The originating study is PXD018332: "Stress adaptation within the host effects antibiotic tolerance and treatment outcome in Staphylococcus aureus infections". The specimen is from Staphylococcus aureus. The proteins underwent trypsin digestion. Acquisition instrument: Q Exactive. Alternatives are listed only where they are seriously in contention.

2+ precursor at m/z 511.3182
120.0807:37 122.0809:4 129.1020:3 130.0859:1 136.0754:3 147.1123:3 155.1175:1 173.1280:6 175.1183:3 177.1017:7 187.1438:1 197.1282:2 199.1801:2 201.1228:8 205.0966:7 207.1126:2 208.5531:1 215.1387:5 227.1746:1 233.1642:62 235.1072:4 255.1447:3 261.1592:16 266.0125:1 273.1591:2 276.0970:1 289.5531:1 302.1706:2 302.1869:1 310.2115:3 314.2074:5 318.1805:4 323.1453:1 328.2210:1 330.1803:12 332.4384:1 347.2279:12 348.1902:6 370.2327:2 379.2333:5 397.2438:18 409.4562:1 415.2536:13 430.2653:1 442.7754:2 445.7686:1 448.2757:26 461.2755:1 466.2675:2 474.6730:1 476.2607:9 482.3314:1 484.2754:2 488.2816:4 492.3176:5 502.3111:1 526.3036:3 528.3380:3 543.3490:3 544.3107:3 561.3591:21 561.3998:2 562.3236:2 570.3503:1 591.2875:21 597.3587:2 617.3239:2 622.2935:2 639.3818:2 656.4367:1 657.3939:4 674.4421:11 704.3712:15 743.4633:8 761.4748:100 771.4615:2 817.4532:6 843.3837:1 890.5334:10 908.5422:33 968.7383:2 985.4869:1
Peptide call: IFSIITLSK [99%]
Mods: none
Chemical formula: C49H84N10O13
Monoisotopic mass: 1020.6219 Da
Mass error: -0.1 ppm
Explained intensity: 72%
Cleavages seen: 7 of 8
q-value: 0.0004
Observed mass: 1020.622 Da
Residues the ladder does not order: L7-S8
Explained peaks: 120.0807 -> imm(F); 129.1020 -> y1-H2O; 130.0859 -> y1-NH3; 147.1123 -> y1; 173.1280 -> int. SI-CO; 187.1438 -> int. IT-CO; 197.1282 -> int. IT-H2O; 199.1801 -> int. II-CO; 201.1228 -> int. SI; 207.1126 -> int. FS-CO; 215.1387 -> int. IT; 227.1746 -> int. II; 233.1642 -> a2; 235.1072 -> int. FS; 261.1592 -> b2; 302.1706 -> int. TLS; 310.2115 -> int. IIT-H2O; 314.2074 -> int. SII; 328.2210 -> int. IIT; 330.1803 -> b3-H2O; 347.2279 -> y3; 348.1902 -> b3; 415.2536 -> int. SIIT; 430.2653 -> y4-H2O; 445.7686 -> y8-H2O^2; 448.2757 -> y4; 461.2755 -> b4; 502.3111 -> prec-H2O^2; 543.3490 -> y5-H2O; 561.3591 -> y5; 656.4367 -> y6-H2O; 657.3939 -> b6-H2O; 674.4421 -> y6; 743.4633 -> y7-H2O; 761.4748 -> y7; 890.5334 -> y8-H2O; 908.5422 -> y8